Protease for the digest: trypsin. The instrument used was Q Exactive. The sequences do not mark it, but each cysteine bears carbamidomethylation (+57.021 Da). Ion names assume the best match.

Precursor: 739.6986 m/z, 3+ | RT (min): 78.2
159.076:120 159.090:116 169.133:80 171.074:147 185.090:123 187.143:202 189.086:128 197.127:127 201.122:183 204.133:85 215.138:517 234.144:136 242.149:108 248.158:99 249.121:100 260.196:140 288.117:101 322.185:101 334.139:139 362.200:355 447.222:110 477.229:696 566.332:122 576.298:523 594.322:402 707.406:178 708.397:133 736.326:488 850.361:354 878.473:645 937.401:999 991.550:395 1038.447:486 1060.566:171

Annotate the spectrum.
248.158 → y2 +TK
362.200 → y3 +N
477.229 → y4 +D
576.298 → y5 +V
736.326 → y6 +C
850.361 → y7 +N
937.401 → y8 +S
1038.447 → y9 +T
215.138 → b2 +IT
594.322 → b5 +LEH
707.406 → b6 +I
878.473 → b9 +GGG
991.550 → b10 +L
197.127 → b2-H2O
1060.566 → b11-H2O
187.143 → a2
171.074 → internal-ST-H2O
189.086 → internal-ST
201.122 → internal-LS

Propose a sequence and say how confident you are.
ITLEHIGGGLSTTSNCVDNTK [99%]

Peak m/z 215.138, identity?
The m/z 215.138 peak is b2, meaning the first 2 residues (IT), charge 1+.

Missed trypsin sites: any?
None.